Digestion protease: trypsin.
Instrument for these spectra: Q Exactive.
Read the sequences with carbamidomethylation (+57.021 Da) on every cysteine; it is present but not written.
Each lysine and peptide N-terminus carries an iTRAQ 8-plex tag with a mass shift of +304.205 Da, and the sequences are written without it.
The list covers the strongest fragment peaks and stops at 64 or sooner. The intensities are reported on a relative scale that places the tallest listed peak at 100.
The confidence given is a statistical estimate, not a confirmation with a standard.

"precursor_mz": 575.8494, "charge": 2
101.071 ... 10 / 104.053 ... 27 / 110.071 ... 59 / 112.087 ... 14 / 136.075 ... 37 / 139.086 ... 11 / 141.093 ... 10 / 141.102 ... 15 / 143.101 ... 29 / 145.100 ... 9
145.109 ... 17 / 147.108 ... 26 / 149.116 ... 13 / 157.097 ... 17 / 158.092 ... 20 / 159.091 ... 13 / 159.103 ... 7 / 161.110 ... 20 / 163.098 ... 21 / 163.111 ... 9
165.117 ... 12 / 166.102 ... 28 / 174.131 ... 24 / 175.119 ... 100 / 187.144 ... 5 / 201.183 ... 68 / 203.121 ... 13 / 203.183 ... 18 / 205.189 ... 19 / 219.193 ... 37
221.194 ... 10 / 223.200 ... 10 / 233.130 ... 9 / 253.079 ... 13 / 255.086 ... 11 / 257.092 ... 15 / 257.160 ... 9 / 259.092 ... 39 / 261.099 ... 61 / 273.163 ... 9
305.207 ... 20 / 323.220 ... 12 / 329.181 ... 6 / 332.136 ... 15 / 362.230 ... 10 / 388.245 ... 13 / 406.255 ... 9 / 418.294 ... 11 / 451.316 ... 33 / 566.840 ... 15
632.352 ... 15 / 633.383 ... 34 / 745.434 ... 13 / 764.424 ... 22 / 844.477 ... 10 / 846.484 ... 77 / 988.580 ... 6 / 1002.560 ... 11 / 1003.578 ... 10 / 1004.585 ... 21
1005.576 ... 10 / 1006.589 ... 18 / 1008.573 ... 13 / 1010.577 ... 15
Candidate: TINMLVR - 99%
Monoisotopic mass: 1149.6847 Da; Precursor mass error: -0.4 ppm; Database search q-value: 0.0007; Measured neutral mass: 1149.684 Da
Explained peaks: Imm-M at 104.05, Imm-R-NH3 at 112.09, y1-NH3 at 158.09, y1 at 175.12, y2-NH3 at 257.16, b1 at 406.26, p-H2O(2+) at 566.84, y5 at 632.35, b3 at 633.38, y6 at 745.43, b4 at 764.42